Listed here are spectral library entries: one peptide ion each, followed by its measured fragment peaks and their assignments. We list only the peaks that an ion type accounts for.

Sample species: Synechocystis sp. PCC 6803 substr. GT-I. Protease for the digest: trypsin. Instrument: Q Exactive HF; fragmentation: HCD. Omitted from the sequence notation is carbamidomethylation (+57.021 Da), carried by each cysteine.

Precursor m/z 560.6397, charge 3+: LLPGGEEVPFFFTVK
(120.081, 12) (immonium F)
(129.102, 11) (y1-H2O)
(130.086, 15) (y1-NH3)
(147.113, 24) (y1)
(155.081, 4) (internal-PG)
(199.181, 61) (a2)
(201.123, 5) (internal-TV)
(212.103, 12) (internal-PGG)
(217.134, 26) (internal-PF-CO)
(227.175, 16) (b2)
(244.093, 5) (internal-GGE)
(245.129, 18) (internal-PF)
(246.181, 3) (y2)
(316.114, 4) (internal-GEE)
(341.145, 39) (internal-PGGE)
(347.229, 10) (y3)
(373.135, 3) (internal-GGEE)
(378.181, 4) (internal-FFT-H2O)
(392.196, 12) (internal-PFF)
(396.192, 4) (internal-FFT)
(443.247, 55) (y7 2+)
(470.188, 81) (internal-PGGEE)
(494.297, 10) (y4)
(539.265, 3) (internal-PFFF)
(569.256, 36) (internal-PGGEEV)
(641.367, 29) (y5)
(668.360, 5) (a7)
(696.354, 12) (b7)
(727.375, 6) (y13 2+)
(788.435, 32) (y6)
(867.481, 4) (y7-H2O)
(885.487, 100) (y7)
(1299.656, 4) (y11)
(1356.687, 5) (y12)
ID confidence: confident, 99%

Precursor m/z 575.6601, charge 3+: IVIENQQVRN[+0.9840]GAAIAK
(129.103, 7) (y1-H2O)
(130.087, 8) (y1-NH3)
(147.113, 11) (y1)
(157.134, 3) (internal-AI-CO)
(185.128, 3) (internal-AI)
(185.165, 93) (a2)
(200.140, 3) (y2-H2O)
(213.160, 40) (b2)
(215.139, 10) (internal-IE-CO)
(218.150, 26) (y2)
(243.134, 3) (internal-IE)
(331.234, 6) (y3)
(401.231, 2) (y8 2+)
(514.797, 3) (y10 2+)
(530.329, 14) (y6)
(627.328, 2) (y12-NH3 2+)
(635.849, 30) (y12 2+)
(645.361, 2) (y7)
(691.369, 2) (y13-H2O 2+)
(691.859, 10) (y13-NH3 2+)
(700.369, 35) (y13 2+)
(748.395, 2) (y14-NH3 2+)
(756.911, 100) (y14 2+)
(806.447, 17) (y15 2+)
ID confidence: confident, 98%